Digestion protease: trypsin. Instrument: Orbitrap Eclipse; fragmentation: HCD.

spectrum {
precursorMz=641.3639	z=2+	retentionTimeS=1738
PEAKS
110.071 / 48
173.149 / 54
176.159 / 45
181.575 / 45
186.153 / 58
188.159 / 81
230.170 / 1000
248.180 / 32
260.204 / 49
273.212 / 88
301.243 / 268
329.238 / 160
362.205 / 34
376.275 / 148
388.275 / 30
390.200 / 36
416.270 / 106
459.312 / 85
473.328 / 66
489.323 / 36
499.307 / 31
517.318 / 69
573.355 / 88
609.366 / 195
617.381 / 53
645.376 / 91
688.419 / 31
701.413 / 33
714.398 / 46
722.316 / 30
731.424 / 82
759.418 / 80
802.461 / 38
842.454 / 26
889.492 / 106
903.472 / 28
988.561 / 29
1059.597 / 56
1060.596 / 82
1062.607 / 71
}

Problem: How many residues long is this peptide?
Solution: The peptide has 7 residues.

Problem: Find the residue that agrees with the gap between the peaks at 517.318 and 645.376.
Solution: The gap comes to 128.058. The residue that fits is glutamine (Q), residue mass 128.059.

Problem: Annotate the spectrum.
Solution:
376.28,y1 +K(tmt)
329.24,b1 +(tmt)-V
416.27,b2 +S
517.32,b3 +T
645.38,b4 +Q
759.42,b5 +N
459.31,y2-CH4SO
573.36,y3-CH4SO
701.41,y4-CH4SO
802.46,y5-CH4SO
889.49,y6-CH4SO
499.31,b3-H2O
842.45,b6-CH4SO
301.24,a1
388.28,a2
489.32,a3
617.38,a4
731.42,a5
609.37,p-CH4SO²⁺
230.17,tag ion

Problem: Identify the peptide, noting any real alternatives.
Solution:
  (tmt)-VSTQNM(ox)K(tmt), 99%

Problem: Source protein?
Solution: Abl interactor 2 (Abi2, P62484), residues 155 to 161.

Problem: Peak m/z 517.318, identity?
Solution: m/z 517.318 is labelled b3, which refers to the first 3 residues (VST), charge 1+.

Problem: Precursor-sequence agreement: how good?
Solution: The error is -2.5 ppm relative to the theoretical m/z of 641.3655.

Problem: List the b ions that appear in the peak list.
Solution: b1, b2, b3, b4 and b5.